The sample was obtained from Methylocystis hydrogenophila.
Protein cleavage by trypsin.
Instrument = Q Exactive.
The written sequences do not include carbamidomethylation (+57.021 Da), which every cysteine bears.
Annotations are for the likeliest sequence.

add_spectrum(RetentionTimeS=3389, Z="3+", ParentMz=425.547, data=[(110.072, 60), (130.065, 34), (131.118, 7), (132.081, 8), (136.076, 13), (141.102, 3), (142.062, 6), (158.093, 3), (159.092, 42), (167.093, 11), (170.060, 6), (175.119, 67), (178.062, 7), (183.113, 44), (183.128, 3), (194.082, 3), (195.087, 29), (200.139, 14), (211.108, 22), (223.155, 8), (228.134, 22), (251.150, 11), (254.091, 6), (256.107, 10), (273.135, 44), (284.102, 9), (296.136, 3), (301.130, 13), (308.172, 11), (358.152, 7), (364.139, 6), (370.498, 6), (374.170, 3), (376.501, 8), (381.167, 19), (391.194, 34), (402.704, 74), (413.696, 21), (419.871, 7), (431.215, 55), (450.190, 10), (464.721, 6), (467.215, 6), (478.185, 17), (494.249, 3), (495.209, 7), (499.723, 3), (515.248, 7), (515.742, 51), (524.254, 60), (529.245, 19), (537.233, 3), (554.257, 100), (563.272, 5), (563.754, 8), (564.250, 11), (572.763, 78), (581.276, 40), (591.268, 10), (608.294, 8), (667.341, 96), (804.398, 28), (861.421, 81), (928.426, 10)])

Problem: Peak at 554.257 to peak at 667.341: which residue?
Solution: A residue mass of 113.084, that of leucine or isoleucine (L/I), matches the observed gap of 113.084.

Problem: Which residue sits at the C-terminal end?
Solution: That is arginine (R).

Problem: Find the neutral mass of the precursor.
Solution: With 1.00728 as the proton mass, (m/z − 1.00728) × 3 = 1273.619 Da.

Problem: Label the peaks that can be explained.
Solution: 175.119 = y1 +R, 391.194 = y3 +TD, 554.257 = y4 +Y, 667.341 = y5 +L, 804.398 = y6 +H, 402.704 = y6(2+), 861.421 = y7 +G, 431.215 = y7(2+), 524.254 = y8(2+) +W, 581.276 = y9(2+) +N, 228.134 = b2 +LN, 608.294 = b5 +WGH, 158.093 = y1-NH3, 374.170 = y3-NH3, 537.233 = y4-NH3, 515.248 = y8-H2O(2+), 515.742 = y8-NH3(2+), 572.763 = y9-NH3(2+), 211.108 = b2-NH3, 591.268 = b5-NH3, 296.136 = b5-NH3(2+), 200.139 = a2, 419.871 = parent-NH3(3+), 167.093 = int(GH-CO), 195.087 = int(GH), 223.155 = int(HL-CO), 251.150 = int(HL), 273.135 = int(NW-CO), 301.130 = int(NW), 308.172 = int(GHL), 358.152 = int(NWG), 381.167 = int(WGH), 494.249 = int(WGHL), 495.209 = int(NWGH), 110.072 = H immonium, 136.076 = Y immonium, 159.092 = W immonium

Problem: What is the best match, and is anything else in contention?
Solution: LNWGHLYTDR (confidence 99%)